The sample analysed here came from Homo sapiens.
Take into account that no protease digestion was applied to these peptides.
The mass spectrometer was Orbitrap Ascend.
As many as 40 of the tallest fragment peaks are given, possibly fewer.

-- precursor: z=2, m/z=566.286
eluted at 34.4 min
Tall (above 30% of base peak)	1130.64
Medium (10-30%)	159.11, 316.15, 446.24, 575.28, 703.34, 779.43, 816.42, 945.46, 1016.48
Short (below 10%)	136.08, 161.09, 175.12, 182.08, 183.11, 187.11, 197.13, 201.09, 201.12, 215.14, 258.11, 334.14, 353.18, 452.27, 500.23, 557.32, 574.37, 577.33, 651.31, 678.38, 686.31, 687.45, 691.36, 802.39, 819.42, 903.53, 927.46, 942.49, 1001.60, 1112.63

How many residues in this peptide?
It contains 10 residues.

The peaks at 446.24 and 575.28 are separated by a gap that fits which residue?
Peak-to-peak difference 129.04; matches glutamate (E), residue mass 129.04.

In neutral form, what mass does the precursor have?
The neutral mass is 1130.557 Da, from (m/z − 1.00728) × 2.

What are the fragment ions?
175.12: y1 +R | 446.24: y4 +PSS | 575.28: y5 +E | 703.34: y6 +Q | 816.42: y7 +I | 945.46: y8 +E | 187.11: b2 +SV | 316.15: b3 +E | 686.31: y6-17 | 927.46: y8-18 | 159.11: a2

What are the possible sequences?
SVEIQEPSSR
Estimated probability: 99%

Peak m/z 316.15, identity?
m/z 316.15 is due to b3, that is, the first 3 residues (SVE), charge 1+.

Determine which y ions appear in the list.
y1, y4, y5, y6, y7 and y8.

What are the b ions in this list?
b2 and b3.

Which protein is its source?
Integrin alpha-6 (ITGA6, P23229), residues 624 to 633.